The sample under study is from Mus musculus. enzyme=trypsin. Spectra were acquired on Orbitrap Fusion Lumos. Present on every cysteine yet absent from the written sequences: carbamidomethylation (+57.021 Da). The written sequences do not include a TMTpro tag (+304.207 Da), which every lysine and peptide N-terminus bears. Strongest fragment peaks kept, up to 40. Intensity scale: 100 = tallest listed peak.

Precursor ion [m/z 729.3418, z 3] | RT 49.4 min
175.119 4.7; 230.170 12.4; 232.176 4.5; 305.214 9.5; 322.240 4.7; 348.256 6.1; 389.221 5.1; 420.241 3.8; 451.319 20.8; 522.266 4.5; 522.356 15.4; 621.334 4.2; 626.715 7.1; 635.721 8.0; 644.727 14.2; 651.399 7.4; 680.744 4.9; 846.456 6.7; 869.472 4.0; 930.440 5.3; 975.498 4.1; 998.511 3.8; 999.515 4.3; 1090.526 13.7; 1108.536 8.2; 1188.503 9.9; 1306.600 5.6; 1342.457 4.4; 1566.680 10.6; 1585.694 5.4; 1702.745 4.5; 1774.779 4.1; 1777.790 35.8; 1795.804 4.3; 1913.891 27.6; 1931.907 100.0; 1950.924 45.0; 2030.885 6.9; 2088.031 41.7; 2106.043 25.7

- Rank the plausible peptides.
  * GCVRS[+79.9663]EDESMEAK 99%

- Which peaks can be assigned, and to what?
  - 451.319: y(1)
- 522.356: y(2)
- 651.399: y(3)
- 869.472: y(5)
- 998.511: y(6)
- 522.266: b(2)
- 621.334: b(3)
- 389.221: b(4)^2
- 1188.503: b(7)
- 846.456: b(5)-H3PO4
- 975.498: b(6)-H3PO4
- 1090.526: b(7)-H3PO4
- 1306.600: b(9)-H3PO4
- 1566.680: b(11)-H3PO4
- 305.214: cleaved tag
- 999.515: y(6) 13C

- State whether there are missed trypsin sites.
  1, located after R4.

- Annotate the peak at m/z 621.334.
  The ion observed at m/z 621.334 is b(3). It represents the first 3 residues (GCV), charge 1+.

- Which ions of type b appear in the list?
  b2, b3, b4 and b7.